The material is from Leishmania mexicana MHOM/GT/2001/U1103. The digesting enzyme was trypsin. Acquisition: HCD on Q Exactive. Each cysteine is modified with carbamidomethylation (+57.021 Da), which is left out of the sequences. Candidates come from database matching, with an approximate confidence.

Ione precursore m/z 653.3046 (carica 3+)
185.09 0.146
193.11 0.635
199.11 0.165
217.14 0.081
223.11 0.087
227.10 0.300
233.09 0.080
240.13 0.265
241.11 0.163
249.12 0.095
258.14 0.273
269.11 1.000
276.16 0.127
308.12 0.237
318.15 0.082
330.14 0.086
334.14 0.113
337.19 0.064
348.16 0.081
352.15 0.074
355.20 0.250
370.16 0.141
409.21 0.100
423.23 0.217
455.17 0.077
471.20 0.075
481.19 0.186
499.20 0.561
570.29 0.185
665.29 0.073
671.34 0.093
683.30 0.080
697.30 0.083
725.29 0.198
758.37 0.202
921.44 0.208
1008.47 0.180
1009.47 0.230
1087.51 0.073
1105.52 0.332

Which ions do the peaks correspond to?
276.16  y2 +EK
423.23  y3 +F
570.29  y4 +F
671.34  y5 +T
758.37  y6 +S
921.44  y7 +Y
1008.47  y8 +S
1105.52  y9 +P
269.11  b2 +HM
370.16  b3 +T
499.20  b4 +E
725.29  b6 +PE
258.14  y2-H2O
1087.51  y9-H2O
352.15  b3-H2O
481.19  b4-H2O
241.11  a2
471.20  a4
697.30  a6
185.09  PS internal
199.11  EP-CO internal
227.10  EP internal
233.09  MT internal
249.12  TF internal
330.14  PSY-H2O internal
337.19  PEK-H2O internal
348.16  PSY internal
355.20  PEK internal
683.30  PSYSTF internal

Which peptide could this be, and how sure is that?
1. HMTEPEKPSYSTFFEK (almost certain)

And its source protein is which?
Enkurin domain-containing protein (LMXM_20_0270, E9AUG8), residues 48 to 63.

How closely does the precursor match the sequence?
The deviation from the calculated m/z of 653.3049 is -0.4 ppm.

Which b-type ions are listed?
b2, b3, b4 and b6.

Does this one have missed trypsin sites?
No missed sites.